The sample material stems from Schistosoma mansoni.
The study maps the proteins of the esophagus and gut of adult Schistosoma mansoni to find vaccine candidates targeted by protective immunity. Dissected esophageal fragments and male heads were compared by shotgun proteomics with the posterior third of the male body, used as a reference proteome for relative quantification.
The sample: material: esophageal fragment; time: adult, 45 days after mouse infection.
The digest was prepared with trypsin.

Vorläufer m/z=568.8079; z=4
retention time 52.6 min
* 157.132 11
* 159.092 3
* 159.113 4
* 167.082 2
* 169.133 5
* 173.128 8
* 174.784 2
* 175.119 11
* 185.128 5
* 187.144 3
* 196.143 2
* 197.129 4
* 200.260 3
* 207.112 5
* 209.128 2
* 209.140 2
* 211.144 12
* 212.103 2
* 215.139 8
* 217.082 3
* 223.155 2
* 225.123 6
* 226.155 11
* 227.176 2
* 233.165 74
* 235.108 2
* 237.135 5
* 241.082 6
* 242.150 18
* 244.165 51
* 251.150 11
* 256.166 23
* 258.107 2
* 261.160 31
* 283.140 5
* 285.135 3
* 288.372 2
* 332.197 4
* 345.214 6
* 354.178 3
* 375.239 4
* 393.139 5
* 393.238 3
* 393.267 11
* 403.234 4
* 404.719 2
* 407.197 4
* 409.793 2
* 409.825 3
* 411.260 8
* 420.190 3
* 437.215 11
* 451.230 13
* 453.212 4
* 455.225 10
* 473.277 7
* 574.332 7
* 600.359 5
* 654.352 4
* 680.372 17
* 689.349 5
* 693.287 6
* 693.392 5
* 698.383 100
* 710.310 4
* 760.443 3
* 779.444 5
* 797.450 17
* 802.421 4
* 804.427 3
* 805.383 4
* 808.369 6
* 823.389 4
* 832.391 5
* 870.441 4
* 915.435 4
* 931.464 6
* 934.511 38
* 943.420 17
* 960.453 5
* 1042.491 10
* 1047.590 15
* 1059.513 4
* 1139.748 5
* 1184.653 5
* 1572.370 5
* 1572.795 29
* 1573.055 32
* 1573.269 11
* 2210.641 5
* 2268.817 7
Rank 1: AALFLQESDIHLHVPQGATPK (prob. 99%)
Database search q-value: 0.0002; Neutral mass: 2271.202 Da
Fragment annotation: 244.165 (y2 +PK), 345.214 (y3 +T), 473.277 (y5 +GA), 698.383 (y7 +PQ), 797.450 (y8 +V), 934.511 (y9 +H), 1047.590 (y10 +L), 1184.653 (y11 +H), 256.166 (b3 +AAL), 403.234 (b4 +F), 226.155 (y2-H2O), 680.372 (y7-H2O), 779.444 (y8-H2O), 870.441 (y16-NH3^2+), 375.239 (a4), 283.140 (internal PQG), 332.197 (internal ALF), 354.178 (internal PQGA), 453.212 (internal SDIH), 455.225 (internal PQGAT)